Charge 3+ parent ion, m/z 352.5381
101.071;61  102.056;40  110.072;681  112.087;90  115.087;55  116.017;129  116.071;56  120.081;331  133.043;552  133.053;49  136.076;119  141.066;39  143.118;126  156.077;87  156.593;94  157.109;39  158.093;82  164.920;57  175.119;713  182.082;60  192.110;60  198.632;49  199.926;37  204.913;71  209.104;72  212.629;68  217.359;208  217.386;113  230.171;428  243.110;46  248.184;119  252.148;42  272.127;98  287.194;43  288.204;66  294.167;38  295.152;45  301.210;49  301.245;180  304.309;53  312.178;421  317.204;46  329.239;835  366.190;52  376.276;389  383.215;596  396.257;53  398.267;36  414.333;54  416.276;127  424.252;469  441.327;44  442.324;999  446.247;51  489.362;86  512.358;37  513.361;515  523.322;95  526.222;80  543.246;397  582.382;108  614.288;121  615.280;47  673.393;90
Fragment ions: 442.32 b2 | 329.24 b1 | 175.12 y1 | 110.07 imm(H) | 383.22 y3 | 133.04 imm(C(cam)) | 513.36 b3 | 230.17 cleaved tag | 312.18 y2 | 543.25 y4 | 301.25 a1 | 614.29 y5 | 272.13 y4^2+ | 156.59 y2^2+ | 112.09 imm(R-NH3) | 673.39 b4 | 158.09 y1-NH3 | 526.22 y4-NH3 | 209.10 AH internal | 192.11 y3^2+ | 414.33 a2 | 366.19 y3-NH3 | 295.15 y2-NH3 | 157.11 y1-H2O | 294.17 y2-H2O
Candidate: [TMT6plex]-VLAC[Carbamidomethyl]AHR [99%]
Modified residues: a TMT 6/10/11-plex tag on the N-terminus and carbamidomethylation on C4
Theoretical neutral mass: 1054.5909 Da
Mass error: +1.5 ppm
Intensity explained: 66%
Backbone bonds with an ion: 6 of 6
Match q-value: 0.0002
Precursor neutral mass: 1054.592 Da
Order not fixed by the main ion series: none

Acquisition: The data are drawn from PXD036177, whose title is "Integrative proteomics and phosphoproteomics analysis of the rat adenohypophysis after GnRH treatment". The sample material stems from Rattus norvegicus. The protein sample was treated with trypsin for digestion. The mass spectrometer used was Q Exactive HF, with HCD as the fragmentation method.